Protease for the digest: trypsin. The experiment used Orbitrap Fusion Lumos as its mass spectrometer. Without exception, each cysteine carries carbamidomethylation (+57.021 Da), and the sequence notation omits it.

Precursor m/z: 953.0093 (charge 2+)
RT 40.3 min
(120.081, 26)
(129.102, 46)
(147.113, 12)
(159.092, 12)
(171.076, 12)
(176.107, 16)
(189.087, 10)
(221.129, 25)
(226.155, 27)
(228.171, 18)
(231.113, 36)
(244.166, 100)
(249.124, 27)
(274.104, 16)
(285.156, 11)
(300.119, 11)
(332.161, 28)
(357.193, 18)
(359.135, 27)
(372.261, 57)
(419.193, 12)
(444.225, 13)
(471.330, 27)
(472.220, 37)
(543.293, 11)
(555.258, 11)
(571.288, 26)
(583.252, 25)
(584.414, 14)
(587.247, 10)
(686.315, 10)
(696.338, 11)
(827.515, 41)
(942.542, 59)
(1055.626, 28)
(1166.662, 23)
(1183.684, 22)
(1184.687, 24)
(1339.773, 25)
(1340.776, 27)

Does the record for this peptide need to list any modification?
Yes. Modification entry: deamidation on N10.

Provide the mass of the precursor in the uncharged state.
It is 1904.004 Da, since (m/z − 1.00728) × 2 gives that value.

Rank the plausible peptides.
FTTSEGVQLN(+0.98)GWIVKPK
Confidence: 99%

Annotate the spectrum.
{"immonium F": 120.081, "y_1-H2O": 129.102, "y_1": 147.113, "immonium W": 159.092, "internal TS-H2O": 171.076, "internal TS": 189.087, "a_2": 221.129, "y_2-H2O": 226.155, "internal VK": 228.171, "b_2-H2O": 231.113, "y_2": 244.166, "b_2": 249.124, "internal SEG": 274.104, "internal GVQ": 285.156, "b_3-H2O": 332.161, "internal GWI": 357.193, "internal N(+0.98)GW": 359.135, "y_3": 372.261, "b_4-H2O": 419.193, "y_4": 471.330, "internal LN(+0.98)GW": 472.220, "y_5": 584.414, "y_7": 827.515, "y_8": 942.542, "y_9": 1055.626, "y_10-NH3": 1166.662, "y_10": 1183.684, "y_10 13C": 1184.687, "y_12": 1339.773, "y_12 13C": 1340.776}

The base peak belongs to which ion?
The ion y_2 accounts for m/z 244.166: the last 2 residues (PK), charge 1+.

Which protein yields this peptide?
S9 family peptidase (CUB97_08910, A0A2M8MAU8), residues 481 to 497; the same sequence is also encoded elsewhere (other genes: 14).

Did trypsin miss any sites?
The peptide contains none.